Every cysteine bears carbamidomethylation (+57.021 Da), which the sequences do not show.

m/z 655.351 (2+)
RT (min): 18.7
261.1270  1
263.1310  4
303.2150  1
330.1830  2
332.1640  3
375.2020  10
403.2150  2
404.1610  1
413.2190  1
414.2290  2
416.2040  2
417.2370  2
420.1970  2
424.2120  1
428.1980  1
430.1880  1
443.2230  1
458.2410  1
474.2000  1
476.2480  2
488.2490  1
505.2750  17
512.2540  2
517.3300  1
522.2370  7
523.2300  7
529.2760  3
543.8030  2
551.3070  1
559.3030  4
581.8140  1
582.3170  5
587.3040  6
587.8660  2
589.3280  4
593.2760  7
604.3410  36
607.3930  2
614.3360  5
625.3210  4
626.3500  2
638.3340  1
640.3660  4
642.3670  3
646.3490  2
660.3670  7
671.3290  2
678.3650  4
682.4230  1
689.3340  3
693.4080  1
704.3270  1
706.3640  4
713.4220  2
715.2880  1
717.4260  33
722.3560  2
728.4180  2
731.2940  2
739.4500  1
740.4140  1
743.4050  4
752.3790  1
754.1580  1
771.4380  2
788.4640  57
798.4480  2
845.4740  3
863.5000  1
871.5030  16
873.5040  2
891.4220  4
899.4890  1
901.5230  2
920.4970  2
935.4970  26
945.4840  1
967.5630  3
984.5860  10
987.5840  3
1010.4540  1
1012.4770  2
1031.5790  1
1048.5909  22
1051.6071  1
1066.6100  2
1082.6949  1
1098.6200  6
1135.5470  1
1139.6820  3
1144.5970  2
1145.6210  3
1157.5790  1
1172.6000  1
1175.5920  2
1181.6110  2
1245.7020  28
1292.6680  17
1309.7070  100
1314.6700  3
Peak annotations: LM[Oxidation] internal at 261.1270, y2+ at 303.2150, LM[Oxidation]A internal at 332.1640, b3+ at 375.2020, b4-CH4SO+ at 458.2410, y4-NH3+ at 488.2490, y4+ at 505.2750, b4+ at 522.2370, b5-CH4SO+ at 529.2760, y10++ at 581.8140, b5+ at 593.2760, y5+ at 604.3410, p-H2O++ at 646.3490, a6+ at 678.3650, b6-NH3+ at 689.3340, b6+ at 706.3640, y6+ at 717.4260, y7-NH3+ at 771.4380, y7+ at 788.4640, y8-CH4SO+ at 871.5030, y8+ at 935.4970, y9-CH4SO+ at 984.5860, y9+ at 1048.5909, y10-H2O+ at 1144.5970
Best hit: FNLM[Oxidation]AIVSDRK - 0.99
Mods: oxidation on M4; Elemental formula: C57H96N16O17S; Monoisotopic mass: 1308.6860 Da; Backbone bonds with an ion: 8 of 10; Species: Mus musculus; Order taken from the database: S8-D9, R10-K11

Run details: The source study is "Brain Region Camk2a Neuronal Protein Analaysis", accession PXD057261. This sample is of Mus musculus origin. Experimental condition: extract: BONCAT-labelled protein enrichment (DBCO beads). The peptides come from proteins digested with trypsin. Data acquired on timsTOF Pro.